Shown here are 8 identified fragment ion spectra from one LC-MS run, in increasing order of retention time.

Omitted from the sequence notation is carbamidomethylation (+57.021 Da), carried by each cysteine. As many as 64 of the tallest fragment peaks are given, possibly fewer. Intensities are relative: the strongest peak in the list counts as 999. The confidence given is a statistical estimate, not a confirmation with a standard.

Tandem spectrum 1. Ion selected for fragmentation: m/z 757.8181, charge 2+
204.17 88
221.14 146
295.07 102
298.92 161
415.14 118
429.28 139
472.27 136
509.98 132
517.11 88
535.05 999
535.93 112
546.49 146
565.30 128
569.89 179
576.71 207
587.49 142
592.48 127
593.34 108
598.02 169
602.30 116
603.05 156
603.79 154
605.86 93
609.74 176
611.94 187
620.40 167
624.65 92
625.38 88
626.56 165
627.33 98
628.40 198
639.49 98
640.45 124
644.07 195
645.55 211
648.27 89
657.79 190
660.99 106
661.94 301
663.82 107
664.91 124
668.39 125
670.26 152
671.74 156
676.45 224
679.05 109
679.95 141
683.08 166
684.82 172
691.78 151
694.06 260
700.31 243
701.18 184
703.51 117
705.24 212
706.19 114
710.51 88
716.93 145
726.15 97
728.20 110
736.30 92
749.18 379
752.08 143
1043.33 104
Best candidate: GEGCCGALTHHMGK
ID confidence: 0.90
Interpreted peaks: precursor-H2O++ (749.18), b6-H2O (603.05), y4 (472.27), y12++ (664.91), b10 (1043.33), y2 (204.17), y6 (710.51)

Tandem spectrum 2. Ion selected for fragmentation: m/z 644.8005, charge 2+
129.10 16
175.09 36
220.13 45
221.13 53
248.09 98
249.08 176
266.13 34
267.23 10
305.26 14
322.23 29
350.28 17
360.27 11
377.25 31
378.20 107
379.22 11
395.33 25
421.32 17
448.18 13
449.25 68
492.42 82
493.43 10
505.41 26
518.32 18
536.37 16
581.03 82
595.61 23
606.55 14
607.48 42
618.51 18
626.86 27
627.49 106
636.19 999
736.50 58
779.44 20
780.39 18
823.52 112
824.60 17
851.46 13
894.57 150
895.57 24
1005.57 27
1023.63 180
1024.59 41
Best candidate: QHEASEDAVFR
ID confidence: 0.99
Interpreted peaks: precursor-H2O++ (636.19), y9 (1023.63), b2-NH3 (249.08), y8 (894.57), y7 (823.52), b3-NH3 (378.20), y4 (492.42), y10++ (581.03), b4-NH3 (449.25), y6 (736.50), y5 (607.48), y9 13C (1024.59), b2 (266.13), b3-H2O (377.25), y2 (322.23), y9-H2O (1005.57), b3 (395.33), y8 13C (895.57), b7-H2O (779.44), y7 13C (824.60), b5-NH3 (536.37), b8-NH3 (851.46), b3-NH3 13C (379.22), y4 13C (493.43)

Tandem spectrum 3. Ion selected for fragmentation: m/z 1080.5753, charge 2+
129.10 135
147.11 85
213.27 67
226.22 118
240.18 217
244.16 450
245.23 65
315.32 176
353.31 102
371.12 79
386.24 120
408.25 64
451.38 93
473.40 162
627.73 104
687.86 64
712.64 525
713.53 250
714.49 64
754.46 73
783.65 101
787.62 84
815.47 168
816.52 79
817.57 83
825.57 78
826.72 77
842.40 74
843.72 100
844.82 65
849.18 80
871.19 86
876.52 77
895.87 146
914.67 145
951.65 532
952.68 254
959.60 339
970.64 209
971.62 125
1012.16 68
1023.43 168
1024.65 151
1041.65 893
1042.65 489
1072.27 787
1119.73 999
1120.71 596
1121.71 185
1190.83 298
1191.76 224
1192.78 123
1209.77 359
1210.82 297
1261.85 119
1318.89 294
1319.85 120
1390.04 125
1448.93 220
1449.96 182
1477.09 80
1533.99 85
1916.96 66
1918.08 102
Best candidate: KLEQQGSAGAAPAPAAPAASAAPK
ID confidence: 0.99
Interpreted peaks: y13 (1119.73), b11 (1041.65), y13 13C (1120.71), y11 (951.65), y8 (712.64), b11 13C (1042.65), y2 (244.16), b13 (1209.77), y14 (1190.83), b13 13C (1210.82), y16 (1318.89), y8 13C (713.53), b16 (1448.93), b10 (970.64), b16 13C (1449.96), y3 (315.32), y5 (473.40), y21++ (895.87), b10 13C (971.62), y17 (1390.04), y16 13C (1319.85), y4 (386.24), y15 (1261.85), y2-H2O (226.22), b3-H2O (353.31), y9 (783.65), y19 (1533.99), y1 (147.11), y18 (1477.09), b8-NH3 (825.57), b8 (842.40), b7-NH3 (754.46), b22 (1916.96)

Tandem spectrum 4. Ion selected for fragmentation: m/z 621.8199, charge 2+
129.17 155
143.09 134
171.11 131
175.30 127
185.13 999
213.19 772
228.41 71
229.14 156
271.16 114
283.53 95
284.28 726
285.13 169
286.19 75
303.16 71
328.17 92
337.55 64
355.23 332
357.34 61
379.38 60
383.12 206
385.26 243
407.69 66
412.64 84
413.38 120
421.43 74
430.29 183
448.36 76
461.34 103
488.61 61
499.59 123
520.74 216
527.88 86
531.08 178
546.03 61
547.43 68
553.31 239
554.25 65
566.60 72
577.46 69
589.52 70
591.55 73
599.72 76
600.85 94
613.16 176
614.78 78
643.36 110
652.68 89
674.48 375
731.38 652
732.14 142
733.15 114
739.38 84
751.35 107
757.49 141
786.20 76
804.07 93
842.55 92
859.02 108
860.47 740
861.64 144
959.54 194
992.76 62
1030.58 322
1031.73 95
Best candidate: VIAVEGPEGTDR
ID confidence: 0.99
Interpreted peaks: a2 (185.13), b2 (213.19), y8 (860.47), b3 (284.28), y7 (731.38), y6 (674.48), y10 (1030.58), y9 (959.54), y4-H2O (430.29), precursor-H2O++ (613.16), y8 13C (861.64), y1 (175.30), y10 13C (1031.73), y4 (448.36), y5 (577.46), y7-H2O++ (357.34)

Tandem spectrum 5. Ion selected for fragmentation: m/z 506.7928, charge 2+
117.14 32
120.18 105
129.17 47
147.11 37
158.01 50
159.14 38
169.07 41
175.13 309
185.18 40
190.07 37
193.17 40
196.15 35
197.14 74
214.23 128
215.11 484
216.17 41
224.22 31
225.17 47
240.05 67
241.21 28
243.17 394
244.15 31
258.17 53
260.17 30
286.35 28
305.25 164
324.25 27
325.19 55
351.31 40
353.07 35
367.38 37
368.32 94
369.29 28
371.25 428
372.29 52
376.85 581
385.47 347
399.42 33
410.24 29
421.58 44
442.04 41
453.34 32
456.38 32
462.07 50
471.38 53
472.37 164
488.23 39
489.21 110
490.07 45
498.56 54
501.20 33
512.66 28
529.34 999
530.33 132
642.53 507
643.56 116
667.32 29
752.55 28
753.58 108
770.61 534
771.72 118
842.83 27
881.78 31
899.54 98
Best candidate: IEQIGSPIR
ID confidence: 0.99
Interpreted peaks: y5 (529.34), y7 (770.61), y6 (642.53), a2 (215.11), b3 (371.25), b2 (243.17), y3 (385.47), y1 (175.13), y4 (472.37), y5 13C (530.33), y7 13C (771.72), y6 13C (643.56), y8 (899.54), y3-NH3 (368.32), b3 13C (372.29), b2-H2O (225.17), y3-H2O (367.38), a4 (456.38), y3-NH3 13C (369.29), y7-H2O (752.55)

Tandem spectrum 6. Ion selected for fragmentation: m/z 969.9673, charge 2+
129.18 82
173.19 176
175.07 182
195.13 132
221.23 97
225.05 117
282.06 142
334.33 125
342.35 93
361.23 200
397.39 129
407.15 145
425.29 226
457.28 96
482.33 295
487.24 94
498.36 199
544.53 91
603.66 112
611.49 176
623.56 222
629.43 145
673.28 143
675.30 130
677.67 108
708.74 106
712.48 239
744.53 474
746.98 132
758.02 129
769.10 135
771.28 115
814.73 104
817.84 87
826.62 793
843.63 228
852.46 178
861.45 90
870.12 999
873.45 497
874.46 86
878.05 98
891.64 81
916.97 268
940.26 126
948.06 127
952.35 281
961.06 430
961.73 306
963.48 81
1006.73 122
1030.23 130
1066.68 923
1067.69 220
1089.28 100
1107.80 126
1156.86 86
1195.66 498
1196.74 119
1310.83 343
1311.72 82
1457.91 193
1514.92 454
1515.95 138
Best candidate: TVSHGFDEPWATLHWR
ID confidence: 0.99
Interpreted peaks: y14++ (870.12), y8 (1066.68), y13++ (826.62), y9 (1195.66), b8 (873.45), b7 (744.53), y12 (1514.92), precursor-H2O++ (961.06), y10 (1310.83), b5 (482.33), y5 (712.48), b4 (425.29), y8 13C (1067.69), y2 (361.23), y3 (498.36), y11 (1457.91), y1 (175.07), a2 (173.19), y4 or b6-H2O (611.49), b6 (629.43), y12 13C (1515.95), a4 (397.39), y12++ (758.02), y9 13C (1196.74), b8 13C (874.46), y10 13C (1311.72)

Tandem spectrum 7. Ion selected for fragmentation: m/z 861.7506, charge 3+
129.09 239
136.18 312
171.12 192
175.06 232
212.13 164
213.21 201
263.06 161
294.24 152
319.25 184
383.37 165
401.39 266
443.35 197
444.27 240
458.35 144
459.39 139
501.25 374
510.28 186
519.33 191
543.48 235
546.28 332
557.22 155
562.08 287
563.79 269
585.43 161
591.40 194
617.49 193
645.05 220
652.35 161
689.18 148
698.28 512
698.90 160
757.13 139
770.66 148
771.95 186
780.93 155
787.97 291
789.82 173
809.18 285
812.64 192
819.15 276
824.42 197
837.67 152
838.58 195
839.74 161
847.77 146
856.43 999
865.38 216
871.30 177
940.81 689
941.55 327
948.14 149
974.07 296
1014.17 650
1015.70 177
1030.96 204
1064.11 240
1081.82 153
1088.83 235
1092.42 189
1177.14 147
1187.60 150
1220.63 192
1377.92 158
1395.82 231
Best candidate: LPSCVFPDICPNLNTSHDDLIR
ID confidence: 0.90
Interpreted peaks: y16++ (940.81), y17++ (1014.17), y12++ (698.28), y3 (401.39), y1 (175.06), b15++ (865.38), b19++ (1092.42), y3-H2O (383.37), b5 (557.22), b4 (458.35)

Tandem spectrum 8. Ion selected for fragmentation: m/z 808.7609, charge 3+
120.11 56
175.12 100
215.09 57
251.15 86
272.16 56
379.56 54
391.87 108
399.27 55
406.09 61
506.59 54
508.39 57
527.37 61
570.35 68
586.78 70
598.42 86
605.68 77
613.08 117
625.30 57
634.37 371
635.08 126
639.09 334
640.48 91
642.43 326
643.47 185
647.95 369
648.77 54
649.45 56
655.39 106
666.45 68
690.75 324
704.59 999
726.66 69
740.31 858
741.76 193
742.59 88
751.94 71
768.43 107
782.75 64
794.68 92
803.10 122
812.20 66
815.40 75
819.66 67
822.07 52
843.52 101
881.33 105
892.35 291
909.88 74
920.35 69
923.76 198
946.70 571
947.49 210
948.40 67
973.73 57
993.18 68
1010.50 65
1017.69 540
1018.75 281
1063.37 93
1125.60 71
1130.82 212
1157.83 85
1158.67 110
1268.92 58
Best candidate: LREAGDPAIFSHLAPVFEAVER
ID confidence: 0.99
Interpreted peaks: b13++ (704.59), b14++ (740.31), y8 (946.70), y9 (1017.69), y11++ (634.37), b12++ (647.95), b12-H2O++ (639.09), b6 (642.43), y16++ (892.35), y9 13C (1018.75), y10 (1130.82), b9 (923.76), precursor-H2O+++ (803.10), y15++ (843.52), b11 (1157.83), b5 (527.37), b8++ (406.09), immonium F (120.11), b3 (399.27)

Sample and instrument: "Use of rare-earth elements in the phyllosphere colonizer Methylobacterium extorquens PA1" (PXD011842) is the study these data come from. This sample is of Methylorubrum extorquens PA1 origin. The study examines how rare-earth elements such as La3+ regulate methanol dehydrogenases and other proteins in the phyllosphere bacterium Methylobacterium extorquens PA1. Proteomes of bacteria recovered from Arabidopsis thaliana leaves (in planta) were compared with those of bacteria grown on plates, and La3+-regulated proteins were identified in defined media. Sample details: strain: PA1; material: bacterial cells. Cleaved with trypsin. Mass spectrometer Orbitrap Fusion, fragmentation HCD. MS2 resolution: low (0.5 m/z tolerance).